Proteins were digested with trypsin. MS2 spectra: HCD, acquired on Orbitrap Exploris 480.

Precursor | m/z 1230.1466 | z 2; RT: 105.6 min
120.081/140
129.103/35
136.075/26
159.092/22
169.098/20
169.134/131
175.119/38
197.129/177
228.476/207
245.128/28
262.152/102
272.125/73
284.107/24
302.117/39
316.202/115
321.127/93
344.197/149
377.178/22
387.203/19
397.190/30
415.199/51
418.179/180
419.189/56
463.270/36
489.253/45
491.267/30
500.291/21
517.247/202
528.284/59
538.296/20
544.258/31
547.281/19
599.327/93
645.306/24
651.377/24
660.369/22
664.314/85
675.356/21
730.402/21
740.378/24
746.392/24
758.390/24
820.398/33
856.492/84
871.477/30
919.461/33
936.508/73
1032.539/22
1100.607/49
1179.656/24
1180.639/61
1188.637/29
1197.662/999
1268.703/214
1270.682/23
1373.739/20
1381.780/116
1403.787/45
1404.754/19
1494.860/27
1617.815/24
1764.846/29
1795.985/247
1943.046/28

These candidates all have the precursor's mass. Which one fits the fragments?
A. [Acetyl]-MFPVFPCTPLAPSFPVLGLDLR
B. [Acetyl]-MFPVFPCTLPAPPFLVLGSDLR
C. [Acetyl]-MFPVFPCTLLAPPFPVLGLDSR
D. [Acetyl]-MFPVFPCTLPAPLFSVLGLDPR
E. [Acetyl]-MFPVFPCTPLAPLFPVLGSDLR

C, [Acetyl]-MFPVFPCTLLAPPFPVLGLDSR.

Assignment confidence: high
Explained peaks: 175.119 (y1 +R), 262.152 (y2 +S), 377.178 (y3 +D), 547.281 (y5 +GL), 660.369 (y6 +L), 856.492 (y8 +PV), 1100.607 (y10 +PF), 1197.662 (y11 +P), 599.327 (y11(2+)), 1268.703 (y12 +A), 1381.780 (y13 +L), 1494.860 (y14 +L), 1795.985 (y17 +PCT), 1943.046 (y18 +F), 321.127 (b2 +[Acetyl]-MF), 418.179 (b3 +P), 517.247 (b4 +V), 664.314 (b5 +F), 245.128 (y2-NH3), 1179.656 (y11-H2O), 1180.639 (y11-NH3), 489.253 (a4), 169.098 (internal AP), 169.134 (internal PV-CO), 197.129 (internal PV), 284.107 (internal PCT-H2O), 302.117 (internal PCT), 344.197 (internal FPV), 415.199 (internal PCTL), 491.267 (internal FPVF), 528.284 (internal PCTLL), 544.258 (internal PVFPC), 645.306 (internal PVFPCT), 120.081 (immonium F)